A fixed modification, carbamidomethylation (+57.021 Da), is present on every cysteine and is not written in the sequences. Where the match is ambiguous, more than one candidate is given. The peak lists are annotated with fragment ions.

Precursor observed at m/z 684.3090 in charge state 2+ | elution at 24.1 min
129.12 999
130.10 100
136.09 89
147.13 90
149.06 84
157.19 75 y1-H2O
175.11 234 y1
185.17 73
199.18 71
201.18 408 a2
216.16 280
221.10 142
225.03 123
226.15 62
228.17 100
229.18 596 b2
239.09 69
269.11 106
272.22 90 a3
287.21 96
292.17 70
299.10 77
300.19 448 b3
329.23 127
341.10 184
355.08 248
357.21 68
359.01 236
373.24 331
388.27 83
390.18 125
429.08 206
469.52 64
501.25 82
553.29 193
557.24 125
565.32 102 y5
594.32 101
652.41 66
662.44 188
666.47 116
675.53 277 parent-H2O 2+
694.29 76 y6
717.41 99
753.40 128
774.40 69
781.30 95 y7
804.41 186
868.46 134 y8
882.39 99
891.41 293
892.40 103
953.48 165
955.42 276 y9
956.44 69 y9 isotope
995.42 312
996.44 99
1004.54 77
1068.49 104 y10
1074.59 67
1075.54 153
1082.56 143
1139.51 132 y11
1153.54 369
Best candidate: VEALSSSEGEM[Oxidation]GR
Estimated probability: 0.99
Formula: C53H90N16O24S; Intensity explained: 29%; Bond coverage: 8 of 12; Source protein: Acyl-CoA dehydrogenase (MSMEG_5906, A0R4P4); Position in protein: 29-41; Taxon: Mycolicibacterium smegmatis; Neutral mass: 1366.603 Da

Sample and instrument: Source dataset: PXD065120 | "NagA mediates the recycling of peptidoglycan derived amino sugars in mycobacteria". The origin of the sample is Mycolicibacterium smegmatis. Experimental condition: material: whole cells; medium: Middlebrook 7H9; time: mid-exponential phase (OD600 0.8); genotype: wild type. Cleavage enzyme: trypsin. Measured on Orbitrap Fusion. Fragments were measured at unit resolution, so match them within 0.5 m/z.